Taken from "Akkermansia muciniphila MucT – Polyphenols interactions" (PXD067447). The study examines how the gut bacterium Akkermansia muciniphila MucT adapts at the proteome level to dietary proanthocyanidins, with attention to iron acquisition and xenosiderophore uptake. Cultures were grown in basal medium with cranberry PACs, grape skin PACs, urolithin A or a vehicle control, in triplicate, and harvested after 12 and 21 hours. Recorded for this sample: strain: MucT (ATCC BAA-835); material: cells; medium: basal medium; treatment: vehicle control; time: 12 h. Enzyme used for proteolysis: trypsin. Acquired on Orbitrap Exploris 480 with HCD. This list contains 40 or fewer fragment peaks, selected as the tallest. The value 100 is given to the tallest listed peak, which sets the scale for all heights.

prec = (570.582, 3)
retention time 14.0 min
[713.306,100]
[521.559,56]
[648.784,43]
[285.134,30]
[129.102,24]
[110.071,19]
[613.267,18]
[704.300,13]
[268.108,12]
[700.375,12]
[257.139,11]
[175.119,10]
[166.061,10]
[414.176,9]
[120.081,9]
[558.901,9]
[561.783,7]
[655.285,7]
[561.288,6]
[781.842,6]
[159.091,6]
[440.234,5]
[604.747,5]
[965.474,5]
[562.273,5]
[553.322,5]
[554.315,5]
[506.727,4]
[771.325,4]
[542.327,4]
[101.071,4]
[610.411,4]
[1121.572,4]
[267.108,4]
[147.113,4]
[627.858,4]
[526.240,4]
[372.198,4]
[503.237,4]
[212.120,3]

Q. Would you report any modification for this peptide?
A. No, none.

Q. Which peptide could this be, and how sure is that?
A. FHEAPSRDDETFCR (confidence 0.99)

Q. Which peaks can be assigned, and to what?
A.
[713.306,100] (y12^2)
[521.559,56] (y13^3)
[648.784,43] (y11^2)
[285.134,30] (b2)
[129.102,24] (unknown)
[110.071,19] (imm(H))
[613.267,18] (y10^2)
[704.300,13] (y12-18^2)
[268.108,12] (unknown)
[700.375,12] (unknown)
[257.139,11] (a2)
[175.119,10] (y1)
[166.061,10] (unknown)
[414.176,9] (b3)
[120.081,9] (imm(F))
[558.901,9] (unknown)
[561.783,7] (unknown)
[655.285,7] (y5)
[561.288,6] (unknown)
[781.842,6] (y13^2)
[159.091,6] (unknown)
[440.234,5] (unknown)
[604.747,5] (y10-17^2)
[965.474,5] (unknown)
[562.273,5] (unknown)
[553.322,5] (unknown)
[554.315,5] (unknown)
[506.727,4] (unknown)
[771.325,4] (unknown)
[542.327,4] (unknown)
[101.071,4] (unknown)
[610.411,4] (unknown)
[1121.572,4] (unknown)
[267.108,4] (internal HE)
[147.113,4] (unknown)
[627.858,4] (unknown)
[526.240,4] (y4)
[372.198,4] (unknown)
[503.237,4] (unknown)
[212.120,3] (unknown)